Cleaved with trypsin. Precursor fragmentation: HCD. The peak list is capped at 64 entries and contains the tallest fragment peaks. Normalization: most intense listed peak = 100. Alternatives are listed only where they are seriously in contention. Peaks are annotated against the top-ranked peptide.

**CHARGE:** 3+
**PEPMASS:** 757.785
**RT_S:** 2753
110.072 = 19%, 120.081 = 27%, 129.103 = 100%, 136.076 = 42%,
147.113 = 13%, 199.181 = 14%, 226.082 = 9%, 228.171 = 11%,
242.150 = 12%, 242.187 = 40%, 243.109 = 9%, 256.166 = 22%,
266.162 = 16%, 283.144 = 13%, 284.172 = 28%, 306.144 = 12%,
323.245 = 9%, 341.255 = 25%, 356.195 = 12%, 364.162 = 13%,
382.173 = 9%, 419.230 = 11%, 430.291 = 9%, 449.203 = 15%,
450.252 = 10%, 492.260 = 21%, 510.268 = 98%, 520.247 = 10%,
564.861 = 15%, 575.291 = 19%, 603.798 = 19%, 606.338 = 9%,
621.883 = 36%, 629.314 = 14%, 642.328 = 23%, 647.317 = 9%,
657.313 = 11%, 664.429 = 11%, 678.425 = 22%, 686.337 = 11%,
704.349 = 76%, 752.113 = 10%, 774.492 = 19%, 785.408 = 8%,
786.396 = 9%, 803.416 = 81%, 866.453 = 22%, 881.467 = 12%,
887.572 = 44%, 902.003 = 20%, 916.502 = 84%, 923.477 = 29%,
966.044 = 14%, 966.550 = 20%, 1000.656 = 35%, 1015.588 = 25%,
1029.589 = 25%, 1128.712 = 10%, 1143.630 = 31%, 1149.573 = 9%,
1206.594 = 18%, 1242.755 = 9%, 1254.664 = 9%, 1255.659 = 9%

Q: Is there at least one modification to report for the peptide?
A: Nope.

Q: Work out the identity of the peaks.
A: H immonium = 110.072; F immonium = 120.081; y1-H2O = 129.103; y1 = 147.113; int(KV) = 228.171; int(LQ) = 242.150; b2 = 242.187; int(QN) = 243.109; y2-H2O = 266.162; y2 = 284.172; int(SAF) = 306.144; b3-H2O = 323.245; b3 = 341.255; int(LQN) = 356.195; int(HPE) = 364.162; int(SAFL) = 419.230; y4-H2O = 492.260; y4 = 510.268; b10++ = 564.861; b11++ = 621.883; y5-H2O = 629.314; b12++ = 678.425; y6-H2O = 686.337; y6 = 704.349; parent-NH3+++ = 752.113; b7 = 774.492; y7-H2O = 785.408; y7-NH3 = 786.396; y7 = 803.416; b8 = 887.572; y16++ = 902.003; y8 = 916.502; y17++ = 966.044; y17++ isotope = 966.550; b9 = 1000.656; y18++ = 1015.588; y9 = 1029.589; b10 = 1128.712; y10 = 1143.630; b11 = 1242.755; y11-NH3 = 1254.664; y11-NH3 isotope = 1255.659

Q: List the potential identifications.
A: LKVKSAFLLQNLLVGHPEHK
Reliability: 99%

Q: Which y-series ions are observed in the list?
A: y1, y2, y4, y6, y7, y8, y9, y10, y16, y17 and y18.

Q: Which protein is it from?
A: Hsp70-binding protein 1 (HSPBP1, Q9NZL4), residues 246 to 265.

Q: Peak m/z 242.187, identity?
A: m/z 242.187, ion b2, the first 2 residues (LK), charge 1+.